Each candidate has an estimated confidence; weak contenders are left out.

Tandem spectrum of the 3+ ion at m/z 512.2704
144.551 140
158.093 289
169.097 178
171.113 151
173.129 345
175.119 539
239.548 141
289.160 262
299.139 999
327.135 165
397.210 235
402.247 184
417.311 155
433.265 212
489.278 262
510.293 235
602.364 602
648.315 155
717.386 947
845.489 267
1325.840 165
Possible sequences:
1. YYYSIKDISIGGR [99%]
PTMs: none; Elemental formula: C71H107N17O21; Matched intensity: 70%; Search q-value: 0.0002; Order not fixed by the main ion series: Y3-I5
Annotated peaks: {"y_1-NH3": 158.093, "internal IG": 171.113, "y_1": 175.119, "y_3": 289.160, "a_2": 299.139, "b_2": 327.135, "y_4": 402.247, "y_5": 489.278, "y_6": 602.364, "y_7": 717.386, "y_8": 845.489}

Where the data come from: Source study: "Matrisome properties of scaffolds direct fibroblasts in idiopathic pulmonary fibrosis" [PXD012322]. The biological source of the sample is Homo sapiens. The study compares decellularized lung scaffolds from healthy donors and idiopathic pulmonary fibrosis (IPF) patients for biomechanics and matrisome composition. Healthy primary lung fibroblasts were repopulated onto both scaffold types in heavy SILAC medium and followed for up to 9 days, so newly made (heavy) proteins could be told apart from preexisting scaffold (light) proteins. Sample details: clinical group: healthy. Protein digestion was performed with trypsin. Instrument: Q Exactive (fragmentation by HCD).